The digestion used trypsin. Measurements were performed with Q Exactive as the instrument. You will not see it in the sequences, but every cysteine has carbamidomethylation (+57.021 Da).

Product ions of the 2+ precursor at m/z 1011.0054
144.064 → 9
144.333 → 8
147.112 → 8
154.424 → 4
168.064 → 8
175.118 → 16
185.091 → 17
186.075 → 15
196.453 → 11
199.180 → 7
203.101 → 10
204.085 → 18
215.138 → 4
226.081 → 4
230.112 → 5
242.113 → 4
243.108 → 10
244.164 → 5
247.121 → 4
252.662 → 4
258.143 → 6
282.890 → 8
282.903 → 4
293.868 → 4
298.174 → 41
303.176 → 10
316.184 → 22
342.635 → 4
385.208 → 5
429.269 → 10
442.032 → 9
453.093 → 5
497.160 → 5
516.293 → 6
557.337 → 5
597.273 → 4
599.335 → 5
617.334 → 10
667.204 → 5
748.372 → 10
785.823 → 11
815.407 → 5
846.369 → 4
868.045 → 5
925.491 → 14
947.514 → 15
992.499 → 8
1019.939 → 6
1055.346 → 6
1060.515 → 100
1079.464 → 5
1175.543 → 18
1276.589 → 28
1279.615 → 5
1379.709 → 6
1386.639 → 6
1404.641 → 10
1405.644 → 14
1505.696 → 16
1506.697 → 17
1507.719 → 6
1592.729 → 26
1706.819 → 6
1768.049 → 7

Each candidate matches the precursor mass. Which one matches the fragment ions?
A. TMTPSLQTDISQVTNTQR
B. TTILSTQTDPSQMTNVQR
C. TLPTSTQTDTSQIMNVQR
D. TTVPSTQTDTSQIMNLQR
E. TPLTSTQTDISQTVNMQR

Candidate B. Per candidate, the matched b and y ions number 3 for A, 14 for B, 5 for C, 3 for D and 3 for E.

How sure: 0.99
Assignments:
175.118 → y(1)
303.176 → y(2)
617.334 → y(5)
748.372 → y(6)
1060.515 → y(9)
1175.543 → y(10)
1276.589 → y(11)
1592.729 → y(14)
203.101 → b(2)
316.184 → b(3)
429.269 → b(4)
516.293 → b(5)
1404.641 → b(13)
1505.696 → b(14)
185.091 → b(2)-H2O
298.174 → b(3)-H2O
599.335 → b(6)-H2O
1386.639 → b(13)-H2O
215.138 → int(TI)
230.112 → int(TQ)
1405.644 → b(13)+i
1506.697 → b(14)+i